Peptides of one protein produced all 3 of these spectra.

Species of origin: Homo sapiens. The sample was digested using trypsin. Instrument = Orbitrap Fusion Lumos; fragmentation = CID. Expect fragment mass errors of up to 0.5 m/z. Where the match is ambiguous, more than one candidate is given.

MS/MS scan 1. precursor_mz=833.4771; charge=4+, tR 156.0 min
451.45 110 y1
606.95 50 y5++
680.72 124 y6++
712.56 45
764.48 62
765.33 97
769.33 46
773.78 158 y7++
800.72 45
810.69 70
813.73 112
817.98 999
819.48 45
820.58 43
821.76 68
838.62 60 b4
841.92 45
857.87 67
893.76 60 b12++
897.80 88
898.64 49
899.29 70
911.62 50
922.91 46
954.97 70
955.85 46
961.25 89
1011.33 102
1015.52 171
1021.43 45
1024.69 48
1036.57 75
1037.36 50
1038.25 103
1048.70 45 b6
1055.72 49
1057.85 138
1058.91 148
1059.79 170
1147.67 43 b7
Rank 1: (tmtpro)-QLYEPLVM(ox)QLIHWFTNNK(tmtpro)K(tmtpro)
Estimated confidence: secure
Next best: -

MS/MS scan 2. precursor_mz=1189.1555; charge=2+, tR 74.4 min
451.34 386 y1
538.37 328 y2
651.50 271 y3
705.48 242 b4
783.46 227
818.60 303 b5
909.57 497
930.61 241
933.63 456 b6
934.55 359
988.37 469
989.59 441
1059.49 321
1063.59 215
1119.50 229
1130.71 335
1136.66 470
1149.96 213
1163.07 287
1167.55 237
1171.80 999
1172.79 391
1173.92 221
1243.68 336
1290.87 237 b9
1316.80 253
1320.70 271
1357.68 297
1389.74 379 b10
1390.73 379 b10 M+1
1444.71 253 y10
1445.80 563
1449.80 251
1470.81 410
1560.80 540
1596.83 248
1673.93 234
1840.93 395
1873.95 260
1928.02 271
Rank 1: (tmtpro)-TVSLLDENNVSSYLSK(tmtpro)
Estimated confidence: secure
Next best: -

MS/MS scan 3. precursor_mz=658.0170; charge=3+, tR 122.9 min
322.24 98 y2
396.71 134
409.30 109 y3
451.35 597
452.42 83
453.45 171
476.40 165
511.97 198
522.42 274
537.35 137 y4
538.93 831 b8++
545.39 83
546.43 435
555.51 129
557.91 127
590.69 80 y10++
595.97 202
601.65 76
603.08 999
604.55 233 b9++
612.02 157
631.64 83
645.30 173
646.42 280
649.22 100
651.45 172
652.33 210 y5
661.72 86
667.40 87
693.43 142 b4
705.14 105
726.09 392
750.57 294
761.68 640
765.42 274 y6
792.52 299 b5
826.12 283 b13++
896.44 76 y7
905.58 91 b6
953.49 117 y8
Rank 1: (tmtpro)-MVSAVLNGMLDQSFR
Estimated confidence: secure
Next best: -

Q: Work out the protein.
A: DNA-dependent protein kinase catalytic subunit (PRKDC, P78527).